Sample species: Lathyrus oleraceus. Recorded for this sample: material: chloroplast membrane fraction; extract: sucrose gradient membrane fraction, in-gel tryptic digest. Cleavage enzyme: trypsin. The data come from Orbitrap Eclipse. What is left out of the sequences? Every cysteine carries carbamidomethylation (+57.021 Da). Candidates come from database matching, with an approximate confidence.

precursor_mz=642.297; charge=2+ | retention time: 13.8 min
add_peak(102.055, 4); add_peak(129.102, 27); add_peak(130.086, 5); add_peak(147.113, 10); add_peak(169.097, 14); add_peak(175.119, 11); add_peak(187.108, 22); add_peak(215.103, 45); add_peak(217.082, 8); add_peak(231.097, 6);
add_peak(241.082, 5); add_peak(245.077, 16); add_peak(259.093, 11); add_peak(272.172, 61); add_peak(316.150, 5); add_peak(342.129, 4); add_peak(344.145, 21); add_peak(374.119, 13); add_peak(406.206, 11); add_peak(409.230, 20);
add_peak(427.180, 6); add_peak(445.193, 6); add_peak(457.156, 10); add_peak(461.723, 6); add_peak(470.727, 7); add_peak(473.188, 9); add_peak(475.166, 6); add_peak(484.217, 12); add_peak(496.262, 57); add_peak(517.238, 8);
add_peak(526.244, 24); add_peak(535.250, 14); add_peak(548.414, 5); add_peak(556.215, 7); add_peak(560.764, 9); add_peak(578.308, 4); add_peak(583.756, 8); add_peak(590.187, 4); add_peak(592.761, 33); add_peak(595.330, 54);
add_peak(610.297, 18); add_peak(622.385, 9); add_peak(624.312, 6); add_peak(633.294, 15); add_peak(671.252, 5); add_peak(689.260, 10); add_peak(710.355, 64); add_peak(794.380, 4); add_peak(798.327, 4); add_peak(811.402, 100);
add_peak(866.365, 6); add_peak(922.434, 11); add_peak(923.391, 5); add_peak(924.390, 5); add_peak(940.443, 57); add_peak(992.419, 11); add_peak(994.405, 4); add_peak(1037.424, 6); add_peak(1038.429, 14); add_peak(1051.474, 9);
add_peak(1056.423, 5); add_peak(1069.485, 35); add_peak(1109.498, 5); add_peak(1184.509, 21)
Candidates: {"VDEETDVSHPR": "99%"}
Theoretical neutral mass: 1282.5790 Da
Observed mass: 1282.579 Da
Peak assignments: {"y7": 811.40, "y6": 710.36, "y2": 272.17, "y8": 940.44, "y4": 496.26, "y5": 595.33, "b2": 215.10, "y9": 1069.49, "y10++": 592.76, "y9-H2O++": 526.24, "a2": 187.11, "b3": 344.15, "y10": 1184.51, "y3": 409.23, "internal DE": 245.08, "prec-H2O++": 633.29, "y9++": 535.25, "internal DEE": 374.12, "internal EE": 259.09, "y8-H2O": 922.43, "y1": 175.12, "y7++": 406.21, "b6": 689.26, "b4": 473.19, "y9-H2O": 1051.47, "y10-H2O++": 583.76, "internal TD": 217.08, "y8++": 470.73, "internal DEET": 475.17, "internal ET": 231.10, "a4": 445.19, "y8-H2O++": 461.72, "b6-H2O": 671.25, "internal EE-H2O": 241.08, "a3": 316.15, "b9-H2O": 994.41, "imm. E": 102.06, "y5-NH3": 578.31, "y7-NH3": 794.38}